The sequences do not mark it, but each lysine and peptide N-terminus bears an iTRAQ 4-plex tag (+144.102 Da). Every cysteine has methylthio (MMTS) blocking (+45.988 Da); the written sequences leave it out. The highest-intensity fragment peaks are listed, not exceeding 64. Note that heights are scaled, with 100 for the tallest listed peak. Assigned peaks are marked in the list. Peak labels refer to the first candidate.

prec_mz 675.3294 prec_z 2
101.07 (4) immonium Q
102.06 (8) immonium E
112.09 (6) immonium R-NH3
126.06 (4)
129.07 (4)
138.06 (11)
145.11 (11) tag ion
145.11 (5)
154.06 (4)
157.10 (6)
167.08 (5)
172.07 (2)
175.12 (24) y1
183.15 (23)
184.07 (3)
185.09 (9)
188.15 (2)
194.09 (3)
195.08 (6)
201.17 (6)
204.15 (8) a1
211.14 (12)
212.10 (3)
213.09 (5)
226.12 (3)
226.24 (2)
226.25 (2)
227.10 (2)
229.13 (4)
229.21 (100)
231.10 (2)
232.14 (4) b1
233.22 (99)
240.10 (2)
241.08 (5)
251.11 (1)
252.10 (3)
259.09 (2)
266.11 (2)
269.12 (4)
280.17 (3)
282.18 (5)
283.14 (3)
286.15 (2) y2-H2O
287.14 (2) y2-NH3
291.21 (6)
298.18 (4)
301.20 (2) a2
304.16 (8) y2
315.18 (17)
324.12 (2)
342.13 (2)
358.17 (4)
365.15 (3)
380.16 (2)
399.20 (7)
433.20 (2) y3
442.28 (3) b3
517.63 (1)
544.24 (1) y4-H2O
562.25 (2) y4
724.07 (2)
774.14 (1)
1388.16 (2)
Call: SPLAQM(ox)EEER
Confidence: high
Competing matches: none
Modified residues: oxidation on M6
Elemental formula: C52[13C]3H92N15[15N]O21S
Theoretical neutral mass: 1348.6415 Da
Explained intensity: 17%
Protein match: Septin-7 (Septin7, O55131)
Residues: 333-342
Species: Mus musculus
Order not shown by the fragments: P2-L3, A4-M6

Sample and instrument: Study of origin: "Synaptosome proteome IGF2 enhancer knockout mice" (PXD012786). The sample comes from Mus musculus. Conditions of this sample: strain: 129S1 background; material: striatal synaptosomes; itraq channels: wild type and Igf2 enhancer knockout striatum pools. Protein cleavage by trypsin. Source instrument: Q Exactive.